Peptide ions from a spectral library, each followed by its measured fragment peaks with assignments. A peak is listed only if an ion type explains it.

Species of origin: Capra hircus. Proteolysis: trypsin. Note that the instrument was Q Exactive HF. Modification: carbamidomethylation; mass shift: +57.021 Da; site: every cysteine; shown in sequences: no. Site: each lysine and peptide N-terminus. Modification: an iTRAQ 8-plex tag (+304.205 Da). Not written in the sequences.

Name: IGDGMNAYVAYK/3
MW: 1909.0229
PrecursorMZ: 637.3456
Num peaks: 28
104.053 10 immonium M
136.076 100 immonium Y
143.118 1 int. VA-28
158.093 3 int. NA-28
171.112 1 int. VA
186.086 2 int. NA
207.112 5 int. AY-28
235.108 2 int. AY
235.144 5 int. YV-28
246.090 2 int. MN
263.139 2 int. YV
390.298 3 a1
418.293 22 b1
451.314 26 y1
475.314 4 b2
590.341 14 b3
614.378 17 y2
647.362 24 b4
685.414 18 y3
750.408 4 a5
778.403 19 b5
784.483 6 y4
864.449 2 a6
892.446 28 b6
935.488 6 a7
963.483 27 b7
1098.544 3 a8
1126.548 5 b8
Probability correct: 0.99

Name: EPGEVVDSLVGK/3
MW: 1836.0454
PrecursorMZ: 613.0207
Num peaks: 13
102.056 11 immonium E
284.125 22 int. PGE
305.209 16 intact tag
383.193 10 int. PGEV
434.251 100 b1
451.317 72 y1
508.336 60 y2
607.404 31 y3
717.369 72 b4
816.436 44 b5
915.507 6 b6
1030.532 6 b7
1099.544 14 b8-18
Probability correct: 0.99